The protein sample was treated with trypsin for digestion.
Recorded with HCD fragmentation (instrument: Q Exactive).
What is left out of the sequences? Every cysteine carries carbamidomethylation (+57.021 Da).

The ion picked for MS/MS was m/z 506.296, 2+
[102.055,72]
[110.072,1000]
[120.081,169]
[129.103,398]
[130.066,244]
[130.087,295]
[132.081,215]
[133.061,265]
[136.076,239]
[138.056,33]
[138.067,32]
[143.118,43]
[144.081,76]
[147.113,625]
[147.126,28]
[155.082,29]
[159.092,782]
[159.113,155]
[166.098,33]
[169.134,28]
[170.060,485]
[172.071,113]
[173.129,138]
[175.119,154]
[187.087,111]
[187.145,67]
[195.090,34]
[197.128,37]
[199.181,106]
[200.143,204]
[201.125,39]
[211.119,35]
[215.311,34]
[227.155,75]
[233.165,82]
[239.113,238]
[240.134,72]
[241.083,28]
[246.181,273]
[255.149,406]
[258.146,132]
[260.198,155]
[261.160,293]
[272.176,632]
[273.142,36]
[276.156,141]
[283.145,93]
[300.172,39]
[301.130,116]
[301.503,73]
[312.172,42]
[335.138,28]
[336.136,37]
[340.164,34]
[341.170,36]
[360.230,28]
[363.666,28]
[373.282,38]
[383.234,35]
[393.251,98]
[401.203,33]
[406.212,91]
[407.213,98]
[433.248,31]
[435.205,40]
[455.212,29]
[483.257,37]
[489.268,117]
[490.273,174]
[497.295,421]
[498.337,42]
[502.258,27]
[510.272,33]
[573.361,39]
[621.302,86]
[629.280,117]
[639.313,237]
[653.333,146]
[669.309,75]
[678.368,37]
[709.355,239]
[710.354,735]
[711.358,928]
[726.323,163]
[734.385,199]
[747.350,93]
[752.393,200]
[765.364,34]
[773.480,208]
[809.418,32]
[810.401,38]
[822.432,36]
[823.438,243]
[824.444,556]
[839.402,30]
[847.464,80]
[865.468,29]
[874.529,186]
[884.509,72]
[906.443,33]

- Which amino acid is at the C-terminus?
  K (lysine).

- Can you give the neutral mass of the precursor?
  M = (m/z − 1.00728) × 2 = 1010.577 Da.

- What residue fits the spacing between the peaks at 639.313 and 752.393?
  The gap is 113.080, which matches leucine or isoleucine (L/I), residue mass 113.084.

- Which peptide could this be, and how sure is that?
  #1 HTSIAELIK - very strong

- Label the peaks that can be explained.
  102.055 = Imm-E, 110.072 = Imm-H, 129.103 = y1-H2O, 130.087 = y1-NH3, 147.113 = y1, 211.119 = a2, 239.113 = b2, 260.198 = y2, 373.282 = y3, 401.203 = internal SIAE, 433.248 = b8^2, 497.295 = parent-H2O^2, 510.272 = b5, 573.361 = y5, 621.302 = b6-H2O, 639.313 = b6, 734.385 = b7-H2O, 752.393 = b7, 773.480 = y7, 847.464 = b8-H2O, 865.468 = b8, 874.529 = y8

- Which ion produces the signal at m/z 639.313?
  The peak at m/z 639.313 is b6: the first 6 residues (HTSIAE), charge 1+.

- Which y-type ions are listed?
  y1, y2, y3, y5, y7 and y8.